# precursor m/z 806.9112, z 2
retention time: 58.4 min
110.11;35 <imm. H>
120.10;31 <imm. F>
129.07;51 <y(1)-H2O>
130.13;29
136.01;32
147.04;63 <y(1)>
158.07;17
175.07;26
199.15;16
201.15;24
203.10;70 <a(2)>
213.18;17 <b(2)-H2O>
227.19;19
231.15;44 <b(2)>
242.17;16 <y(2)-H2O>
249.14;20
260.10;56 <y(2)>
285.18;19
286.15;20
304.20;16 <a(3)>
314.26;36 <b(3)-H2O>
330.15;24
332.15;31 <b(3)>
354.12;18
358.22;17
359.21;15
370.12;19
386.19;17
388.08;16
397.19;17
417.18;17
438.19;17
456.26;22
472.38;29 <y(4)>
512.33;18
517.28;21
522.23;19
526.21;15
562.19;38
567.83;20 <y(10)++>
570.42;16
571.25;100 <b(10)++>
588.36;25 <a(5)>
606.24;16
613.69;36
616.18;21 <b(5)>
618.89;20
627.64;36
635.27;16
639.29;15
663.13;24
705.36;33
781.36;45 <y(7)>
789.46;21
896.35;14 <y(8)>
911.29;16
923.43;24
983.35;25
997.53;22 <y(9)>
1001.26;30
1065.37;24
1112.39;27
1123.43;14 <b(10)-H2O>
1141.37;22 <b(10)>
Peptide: MVTFHTN(deam)HGDIVIK
ID confidence: confident
Close rivals: none
Matched intensity: 46%
Bond coverage: 9 of 13
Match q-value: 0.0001

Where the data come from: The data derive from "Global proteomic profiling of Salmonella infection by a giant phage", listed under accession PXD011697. This sample is of Salmonella phage SPN3US origin. Experimental condition: material: cells; medium: M9CA medium with glucose. Enzymatic digestion was performed using trypsin. The instrument was Orbitrap Fusion Lumos. The fragment scans are low resolution (about ±0.5 m/z).